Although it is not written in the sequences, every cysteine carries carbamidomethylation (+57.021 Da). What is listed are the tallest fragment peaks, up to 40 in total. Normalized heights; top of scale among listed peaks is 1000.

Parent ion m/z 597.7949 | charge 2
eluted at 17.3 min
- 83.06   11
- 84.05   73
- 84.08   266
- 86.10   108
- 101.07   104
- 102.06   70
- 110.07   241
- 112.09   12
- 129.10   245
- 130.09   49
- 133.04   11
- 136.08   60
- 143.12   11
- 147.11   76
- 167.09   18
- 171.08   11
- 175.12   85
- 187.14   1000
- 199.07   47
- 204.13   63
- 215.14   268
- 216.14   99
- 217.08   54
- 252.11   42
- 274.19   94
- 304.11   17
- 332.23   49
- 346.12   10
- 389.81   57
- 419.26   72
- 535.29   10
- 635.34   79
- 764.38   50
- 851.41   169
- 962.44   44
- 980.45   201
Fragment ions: 187.14 a2, 215.14 b2, 84.08 imm. K-17, 129.10 y1-18, 980.45 y9, 851.41 y8, 86.10 imm. L/I, 216.14 SK internal, 635.34 y6, 147.11 y1, 84.05 imm. E-18, 419.26 y4, 102.06 imm. E, 204.13 y2, 217.08 ES internal, 764.38 y7, 130.09 y1-17, 332.23 y3, 199.07 ES-18 internal, 962.44 y9-18, 304.11 SES internal, 346.12 ESE internal
Best hit: TLESESESKGK (0.99)
Modified residues: none
Elemental formula: C48H83N13O22
Monoisotopic mass: 1193.5776 Da
Matched intensity: 80%

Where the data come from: The sample derives from Arabidopsis thaliana. The sample: strain: Col-0; material: roots; treatment: naphthyl acetic acid; dose: 5 µM; time: 3 days after treatment (17 days growth); medium: 0.3x Murashige and Skoog, 1% sucrose, liquid; extract: anti-GFP co-immunoprecipitation of crosslinked microsomes. Peptides were generated by digestion with trypsin. Spectrometer: Q Exactive.